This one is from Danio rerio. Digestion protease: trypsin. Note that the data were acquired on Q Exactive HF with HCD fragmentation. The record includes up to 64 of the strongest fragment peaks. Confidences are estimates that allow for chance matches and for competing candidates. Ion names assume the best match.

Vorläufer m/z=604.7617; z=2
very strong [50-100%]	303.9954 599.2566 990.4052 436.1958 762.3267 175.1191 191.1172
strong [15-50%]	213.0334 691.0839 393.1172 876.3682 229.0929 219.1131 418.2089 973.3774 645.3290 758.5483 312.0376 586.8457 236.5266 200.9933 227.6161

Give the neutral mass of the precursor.
Evaluating 2 × (m/z − 1.00728) gives 1207.509 Da.

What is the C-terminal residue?
Arginine (R).

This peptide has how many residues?
Length: 9 residues.

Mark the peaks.
175.1191  y1+ +R
436.1958  y3+ +C(cam)T
599.2566  y4+ +Y
762.3267  y5+ +Y
876.3682  y6+ +N
990.4052  y7+ +N
219.1131  b2+ +FA
973.3774  y7-NH3+
191.1172  a2+
229.0929  internal NN

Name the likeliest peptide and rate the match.
FANNYYC(cam)TR
Match confidence: confident

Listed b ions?
b2.

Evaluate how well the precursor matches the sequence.
Error in ppm: +0.7 (calculated m/z 604.7613).

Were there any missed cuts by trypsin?
None.